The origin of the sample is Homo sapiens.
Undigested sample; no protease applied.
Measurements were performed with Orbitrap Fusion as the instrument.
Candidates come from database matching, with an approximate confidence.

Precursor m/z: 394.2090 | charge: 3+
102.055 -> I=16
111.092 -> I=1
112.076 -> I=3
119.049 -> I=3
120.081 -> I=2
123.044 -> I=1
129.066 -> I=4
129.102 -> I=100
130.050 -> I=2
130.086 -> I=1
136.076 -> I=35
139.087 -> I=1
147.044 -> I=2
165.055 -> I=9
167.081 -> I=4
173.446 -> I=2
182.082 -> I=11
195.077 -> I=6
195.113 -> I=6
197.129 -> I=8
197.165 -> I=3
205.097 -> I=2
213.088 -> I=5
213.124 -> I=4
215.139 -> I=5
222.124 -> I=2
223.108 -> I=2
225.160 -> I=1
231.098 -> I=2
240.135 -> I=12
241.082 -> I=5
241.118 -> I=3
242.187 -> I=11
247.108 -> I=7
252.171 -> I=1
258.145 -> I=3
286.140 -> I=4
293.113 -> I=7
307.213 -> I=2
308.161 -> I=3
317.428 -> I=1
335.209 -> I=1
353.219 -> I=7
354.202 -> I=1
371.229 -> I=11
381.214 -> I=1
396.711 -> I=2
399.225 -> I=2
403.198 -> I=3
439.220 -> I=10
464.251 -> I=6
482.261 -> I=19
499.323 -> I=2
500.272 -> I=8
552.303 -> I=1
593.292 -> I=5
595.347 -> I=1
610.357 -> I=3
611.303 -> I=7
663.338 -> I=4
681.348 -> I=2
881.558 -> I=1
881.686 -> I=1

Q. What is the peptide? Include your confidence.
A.
* EELKELKEY (98%)

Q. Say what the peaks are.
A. 136.076 is imm. Y | 482.261 is b4-H2O | 102.055 is a1 | 371.229 is internal-ELK | 182.082 is y1 | 439.220 is y3 | 500.272 is b4 | 353.219 is internal-ELK-H2O | 611.303 is b5-H2O | 293.113 is y2-H2O | 241.082 is b2-H2O | 663.338 is y5-H2O | 231.098 is a2 | 396.711 is y6-NH3++ | 681.348 is y5 | 499.323 is internal-KELK | 552.303 is y4